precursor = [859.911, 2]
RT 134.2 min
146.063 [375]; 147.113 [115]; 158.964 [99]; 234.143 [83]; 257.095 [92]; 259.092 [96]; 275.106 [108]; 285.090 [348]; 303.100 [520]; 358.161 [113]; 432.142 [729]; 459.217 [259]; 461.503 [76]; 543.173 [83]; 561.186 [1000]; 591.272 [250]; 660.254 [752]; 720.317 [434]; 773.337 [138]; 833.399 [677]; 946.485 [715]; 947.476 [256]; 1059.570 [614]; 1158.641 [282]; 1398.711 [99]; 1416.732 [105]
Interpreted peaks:
ion	m/z
y1	147.11
y2	234.14
y5	591.27
y6	720.32
y7	833.40
y8	946.49
y9	1059.57
y10	1158.64
y12	1416.73
b2	303.10
b3	432.14
b4	561.19
b5	660.25
b6	773.34
y4-NH3	459.22
y12-H2O	1398.71
b2-H2O	285.09
b4-H2O	543.17
a1	146.06
a2	275.11
int(EE)	259.09
int(EEV)	358.16
Candidates, best first:
* [+26.0157]-M[+15.9949]EEEVLLLEDQNSK (prob. 85%)
* none of these (prob. 15%)
Mods: an acetaldehyde adduct on the N-terminus and oxidation on M1; Bonds covered: 10 of 13; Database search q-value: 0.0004; Protein match: Myosin-10 (Myh10, Q61879); Protein positions: 983-996; Organism: Mus musculus

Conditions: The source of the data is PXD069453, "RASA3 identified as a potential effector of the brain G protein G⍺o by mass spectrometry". The material is from Mus musculus. The sample: material: whole brain lysate immunoprecipitate; treatment: control IgG IP; extract: gel plug in-gel tryptic digest. The proteins underwent trypsin digestion. The instrument was Q Exactive Plus.